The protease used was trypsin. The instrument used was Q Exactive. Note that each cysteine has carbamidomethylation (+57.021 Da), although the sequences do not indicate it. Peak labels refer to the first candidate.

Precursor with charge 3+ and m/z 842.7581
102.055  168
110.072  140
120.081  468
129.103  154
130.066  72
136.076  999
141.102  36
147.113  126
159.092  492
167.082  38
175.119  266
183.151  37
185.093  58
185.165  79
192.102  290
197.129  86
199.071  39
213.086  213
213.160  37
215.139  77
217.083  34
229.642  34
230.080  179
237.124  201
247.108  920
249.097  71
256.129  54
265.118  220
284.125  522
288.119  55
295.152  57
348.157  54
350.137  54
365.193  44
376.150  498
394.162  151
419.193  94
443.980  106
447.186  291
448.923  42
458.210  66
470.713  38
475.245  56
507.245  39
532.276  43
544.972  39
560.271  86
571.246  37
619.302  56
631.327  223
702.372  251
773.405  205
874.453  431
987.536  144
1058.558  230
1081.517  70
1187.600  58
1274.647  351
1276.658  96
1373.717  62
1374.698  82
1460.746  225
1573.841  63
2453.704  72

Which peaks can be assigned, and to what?
y1 (175.119) | y3 (475.245) | y5 (631.327) | y6 (702.372) | y7 (773.405) | y8 (874.453) | y9 (987.536) | y10 (1058.558) | y11 (1187.600) | y12 (1274.647) | y13 (1373.717) | y14 (1460.746) | y15 (1573.841) | b2 (265.118) | b3 (394.162) | b4 (507.245) | y2-17 (295.152) | y3-17 (458.210) | b2-18 (247.108) | b3-18 (376.150) | a2 (237.124) | int(PD-28) (185.093) | int(LT-18) (197.129) | int(SE-18) (199.071) | int(PD) (213.086) | int(LT) (215.139) | int(SE) (217.083) | int(PDA) (284.125) | int(SEA) (288.119) | int(DAY) (350.137) | int(PDAY) (447.186) | int(PDAYL) (560.271) | imm. E (102.055) | imm. H (110.072) | imm. Y (136.076)

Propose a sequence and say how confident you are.
YTELPDAYLSVSEALTAAGVYHR (99%)

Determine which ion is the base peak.
m/z 136.076 is labelled imm. Y, which refers to the immonium ion of tyrosine.